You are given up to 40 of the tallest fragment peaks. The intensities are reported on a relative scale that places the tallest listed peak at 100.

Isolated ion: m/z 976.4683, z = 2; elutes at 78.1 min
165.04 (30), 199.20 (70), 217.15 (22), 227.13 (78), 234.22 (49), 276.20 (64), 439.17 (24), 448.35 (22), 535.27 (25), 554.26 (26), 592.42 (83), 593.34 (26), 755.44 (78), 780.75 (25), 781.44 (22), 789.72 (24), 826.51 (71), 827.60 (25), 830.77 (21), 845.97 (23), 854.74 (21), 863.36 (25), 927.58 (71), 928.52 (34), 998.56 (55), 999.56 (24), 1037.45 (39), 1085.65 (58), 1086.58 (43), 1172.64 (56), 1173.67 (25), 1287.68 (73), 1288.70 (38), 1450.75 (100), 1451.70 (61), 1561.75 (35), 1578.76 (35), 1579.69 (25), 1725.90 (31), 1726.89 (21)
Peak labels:
y2 +SK: 234.22
y4 +TI: 448.35
y5 +S: 535.27
y6 +G: 592.42
y7 +Y: 755.44
y8 +A: 826.51
y9 +T: 927.58
y10 +A: 998.56
y11 +S: 1085.65
y12 +S: 1172.64
y13 +D: 1287.68
y14 +M[+31.9898]: 1450.75
y15 +Q: 1578.76
y16 +F: 1725.90
y16(2+): 863.36
b2 +LL: 227.13
y2-NH3: 217.15
y15-NH3: 1561.75
y16-H2O(2+): 854.74
a2: 199.20
y6+i: 593.34
y8+i: 827.60
y9+i: 928.52
y10+i: 999.56
y11+i: 1086.58
y12+i: 1173.67
y13+i: 1288.70
y14+i: 1451.70
y15+i: 1579.69
y16+i: 1726.89
Possible sequences:
  LLFQM[+31.9898]DSSATAYGSTISK, probable
Chemical formula: C84H134N20O31S
Mass error: -1.2 ppm
Share of listed intensity explained: 82%
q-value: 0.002
Precursor neutral mass: 1950.922 Da

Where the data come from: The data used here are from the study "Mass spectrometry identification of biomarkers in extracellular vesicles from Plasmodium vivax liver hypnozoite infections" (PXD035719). The enzyme used for digestion was trypsin. Instrument used: Orbitrap Fusion Lumos. Fragmentation used: HCD. Low-resolution MS/MS; allow 0.5 m/z on fragment masses.